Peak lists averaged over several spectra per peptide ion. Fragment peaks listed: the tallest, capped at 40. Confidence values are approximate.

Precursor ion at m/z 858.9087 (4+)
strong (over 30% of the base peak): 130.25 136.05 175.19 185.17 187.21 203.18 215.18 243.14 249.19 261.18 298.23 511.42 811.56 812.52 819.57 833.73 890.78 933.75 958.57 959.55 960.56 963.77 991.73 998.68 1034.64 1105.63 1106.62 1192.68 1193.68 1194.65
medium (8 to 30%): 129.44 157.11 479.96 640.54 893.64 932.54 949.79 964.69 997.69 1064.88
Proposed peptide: TTIEEESSWIHSHLTGDGFLSFFGNEHINK
Match confidence: high
Runners-up: none found
Chemical formula: C154H222N40O50 | Explained intensity: 47% | Backbone bonds with an ion: 9 of 29
Identified fragments: a(2) (175.19) | b(2)-H2O (185.17) | b(2) (203.18) | y(2)-H2O (243.14) | y(2) (261.18) | b(3)-H2O (298.23) | y(8)++ (479.96) | y(4) (511.42) | y(5) (640.54) | y(7) (811.56) | y(7) isotope (812.52) | y(8) (958.57) | b(19)++ (1064.88) | y(9) (1105.63) | y(10) (1192.68)

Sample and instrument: The material is from Zea mays. MS/MS fragmentation: HCD. Fragment m/z values are accurate only to about 0.5.